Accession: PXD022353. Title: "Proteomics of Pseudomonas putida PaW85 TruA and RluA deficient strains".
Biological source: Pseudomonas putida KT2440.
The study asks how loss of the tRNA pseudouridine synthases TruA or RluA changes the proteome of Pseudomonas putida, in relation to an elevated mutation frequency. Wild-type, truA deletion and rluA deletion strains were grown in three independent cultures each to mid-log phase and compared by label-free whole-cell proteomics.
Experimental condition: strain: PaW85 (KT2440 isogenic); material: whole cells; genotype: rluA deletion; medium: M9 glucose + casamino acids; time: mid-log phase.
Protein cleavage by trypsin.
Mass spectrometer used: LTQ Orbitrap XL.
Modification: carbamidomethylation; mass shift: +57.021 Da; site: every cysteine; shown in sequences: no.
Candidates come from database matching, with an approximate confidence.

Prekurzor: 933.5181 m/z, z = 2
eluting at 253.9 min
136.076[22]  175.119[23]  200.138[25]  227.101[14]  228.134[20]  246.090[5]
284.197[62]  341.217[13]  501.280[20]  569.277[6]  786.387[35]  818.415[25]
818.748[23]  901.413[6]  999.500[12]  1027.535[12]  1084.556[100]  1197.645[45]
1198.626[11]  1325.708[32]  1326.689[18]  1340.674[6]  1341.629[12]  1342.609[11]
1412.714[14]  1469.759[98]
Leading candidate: IGIIGSGAIGGFYGLMLAR (confidence 0.90)
Modifications: none
Calculated monoisotopic mass: 1865.0233 Da
Precursor error: -0.9 ppm
Intensity explained: 66%
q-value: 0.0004
Protein: 2-dehydropantoate 2-reductase (PP_2325, Q88KG5)
Protein positions: 8-26
Organism: Pseudomonas putida
Observed mass: 1865.022 Da
Order not shown by the fragments: I1-I3, G7-A8, G11-A18
Fragment ions: y1 175.12, y9 1027.54, y10 1084.56, y11 1197.65, y13 1325.71, y14 1412.71, y15 1469.76, b3 284.20, int(IGG) 228.13, int(GIIG) 341.22, Imm-Y 136.08